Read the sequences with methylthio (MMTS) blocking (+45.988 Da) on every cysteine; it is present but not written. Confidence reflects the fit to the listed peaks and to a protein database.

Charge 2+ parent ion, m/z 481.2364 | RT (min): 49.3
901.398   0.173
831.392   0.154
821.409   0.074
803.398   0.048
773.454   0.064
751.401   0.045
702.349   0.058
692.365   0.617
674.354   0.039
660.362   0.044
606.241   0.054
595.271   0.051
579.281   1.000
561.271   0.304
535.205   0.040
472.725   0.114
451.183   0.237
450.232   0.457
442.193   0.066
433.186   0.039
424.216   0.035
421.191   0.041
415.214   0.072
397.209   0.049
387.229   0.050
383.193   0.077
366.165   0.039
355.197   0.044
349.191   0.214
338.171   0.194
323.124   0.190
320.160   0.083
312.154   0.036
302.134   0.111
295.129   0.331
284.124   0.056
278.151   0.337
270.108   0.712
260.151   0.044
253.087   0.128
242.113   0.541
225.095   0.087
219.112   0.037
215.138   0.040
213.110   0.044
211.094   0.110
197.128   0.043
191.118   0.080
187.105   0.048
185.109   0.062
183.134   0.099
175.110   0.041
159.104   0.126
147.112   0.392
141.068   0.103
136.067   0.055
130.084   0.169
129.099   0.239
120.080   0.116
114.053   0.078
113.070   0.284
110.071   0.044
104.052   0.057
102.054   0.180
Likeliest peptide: (+26.02)-NEIETAMK
P(correct): 75%
Labelled peaks: 147.112 [y1], 278.151 [y2], 349.191 [y3], 579.281 [y5], 692.365 [y6], 821.409 [y7], 141.068 [b1], 270.108 [b2], 383.193 [b3], 130.084 [y1-NH3], 561.271 [y5-H2O], 674.354 [y6-H2O], 338.171 [y6-NH3²⁺], 803.398 [y7-H2O], 366.165 [b3-NH3], 595.271 [b5-H2O], 113.070 [a1], 242.113 [a2], 355.197 [a3], 472.725 [parent-NH3²⁺], 284.124 [internal ETA-H2O], 302.134 [internal ETA], 102.054 [imm(E)], 104.052 [imm(M)]

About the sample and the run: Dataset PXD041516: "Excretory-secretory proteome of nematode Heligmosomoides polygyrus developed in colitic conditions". Sample: Heligmosomoides polygyrus bakeri. The study compares the excretory-secretory proteins of Heligmosomoides polygyrus bakeri fourth-stage larvae, males and females, that developed in mice with dextran sulphate sodium-induced colitis or in untreated control mice. Larvae were collected six days after infection, cultured by sex, and their secreted proteins identified by LC-MS/MS. The proteins were cleaved with trypsin. Instrument used: LTQ Orbitrap Elite.